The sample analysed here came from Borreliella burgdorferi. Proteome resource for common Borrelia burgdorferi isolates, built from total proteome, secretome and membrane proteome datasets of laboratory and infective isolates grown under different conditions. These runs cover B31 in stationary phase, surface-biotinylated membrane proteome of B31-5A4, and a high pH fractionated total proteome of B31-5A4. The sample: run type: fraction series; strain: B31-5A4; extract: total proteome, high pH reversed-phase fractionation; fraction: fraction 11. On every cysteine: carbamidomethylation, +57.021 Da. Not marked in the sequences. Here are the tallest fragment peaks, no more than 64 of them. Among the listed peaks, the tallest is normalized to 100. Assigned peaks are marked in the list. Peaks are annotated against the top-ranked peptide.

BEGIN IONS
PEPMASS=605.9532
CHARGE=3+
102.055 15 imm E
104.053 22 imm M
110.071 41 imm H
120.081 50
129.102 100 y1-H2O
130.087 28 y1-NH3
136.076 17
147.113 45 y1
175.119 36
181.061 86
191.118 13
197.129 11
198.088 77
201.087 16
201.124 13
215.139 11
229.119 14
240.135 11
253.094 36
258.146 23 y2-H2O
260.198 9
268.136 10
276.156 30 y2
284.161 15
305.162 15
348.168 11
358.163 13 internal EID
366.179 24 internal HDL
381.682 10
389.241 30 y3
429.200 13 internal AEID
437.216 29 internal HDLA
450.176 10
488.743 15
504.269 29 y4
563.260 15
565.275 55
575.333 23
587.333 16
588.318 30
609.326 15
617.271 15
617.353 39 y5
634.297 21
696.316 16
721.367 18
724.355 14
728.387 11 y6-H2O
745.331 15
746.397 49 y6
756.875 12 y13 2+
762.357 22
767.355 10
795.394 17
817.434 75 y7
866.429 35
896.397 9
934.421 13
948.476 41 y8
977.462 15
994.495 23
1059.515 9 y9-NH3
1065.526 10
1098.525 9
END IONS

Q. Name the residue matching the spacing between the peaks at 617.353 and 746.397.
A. The difference is 129.044, which corresponds to glutamate (E), residue mass 129.043.

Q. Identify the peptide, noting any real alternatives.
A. [Acetyl]-NM[Oxidation]HDLAQMAEIDLEK [probable]

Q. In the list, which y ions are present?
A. y1, y2, y3, y4, y5, y6, y7, y8 and y13.

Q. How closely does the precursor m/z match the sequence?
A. Taking 605.9466 as the calculated m/z, the error equals +10.9 ppm.

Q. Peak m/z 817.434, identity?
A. The peak at m/z 817.434 is assigned to y7, which represents the last 7 residues (AEIDLEK), charge 1+.